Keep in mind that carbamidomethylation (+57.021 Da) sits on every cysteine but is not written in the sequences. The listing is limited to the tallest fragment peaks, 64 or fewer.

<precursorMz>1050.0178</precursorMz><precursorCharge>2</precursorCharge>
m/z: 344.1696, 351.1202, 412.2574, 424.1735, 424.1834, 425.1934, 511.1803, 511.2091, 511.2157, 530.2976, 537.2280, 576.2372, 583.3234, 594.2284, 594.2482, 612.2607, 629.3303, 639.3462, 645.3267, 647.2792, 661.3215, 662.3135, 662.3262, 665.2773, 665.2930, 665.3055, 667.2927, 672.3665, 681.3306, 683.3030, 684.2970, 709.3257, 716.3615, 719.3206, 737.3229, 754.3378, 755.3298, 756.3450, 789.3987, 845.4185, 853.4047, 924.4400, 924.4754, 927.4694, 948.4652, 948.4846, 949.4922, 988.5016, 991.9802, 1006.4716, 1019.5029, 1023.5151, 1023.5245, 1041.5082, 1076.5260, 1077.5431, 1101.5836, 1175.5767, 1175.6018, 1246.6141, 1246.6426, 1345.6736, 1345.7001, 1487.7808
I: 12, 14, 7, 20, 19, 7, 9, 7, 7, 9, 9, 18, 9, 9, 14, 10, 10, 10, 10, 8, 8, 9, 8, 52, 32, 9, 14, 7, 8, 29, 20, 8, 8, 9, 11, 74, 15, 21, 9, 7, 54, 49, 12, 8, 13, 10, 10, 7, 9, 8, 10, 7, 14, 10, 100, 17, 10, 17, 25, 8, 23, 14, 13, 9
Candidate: (-17.03)-QPSQSTAAVAVGASTVNWWR (high)
Elemental formula: C93H139N27O29 | Calculated monoisotopic mass: 2098.0232 Da | Species: Candidatus Lokiarchaeum | Precursor neutral mass: 2098.021 Da | Order not fixed by the main ion series: Q1-Q4, S14-V16, N17-R20
Identified fragments:
y9+: 1076.5260
b8+: 754.3378
b9+: 853.4047
b10+: 924.4400
b7-H2O+: 665.2930
b7+: 683.3030
y10+: 1175.6018
y11+: 1246.6426
b4+: 424.1834
b6-H2O+: 594.2482
y7+: 948.4652
y12+: 1345.7001
y2-NH3+: 344.1696
b8-NH3+: 737.3229
y8+: 1019.5029
b6+: 612.2607
parent-NH3++: 1041.5082
y14+: 1487.7808
y4+: 661.3215
b11-NH3+: 1006.4716
b5+: 511.2157
b11+: 1023.5151

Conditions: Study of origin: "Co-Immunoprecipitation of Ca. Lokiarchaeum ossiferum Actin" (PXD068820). Sample origin: Candidatus Lokiarchaeum ossiferum. Experimental condition: material: formaldehyde-crosslinked cell lysate; treatment: anti-Lokiactin antibody pull-down; extract: immunoprecipitation, on-bead digest. Enzymatic digestion was performed using trypsin. Data acquired on timsTOF HT.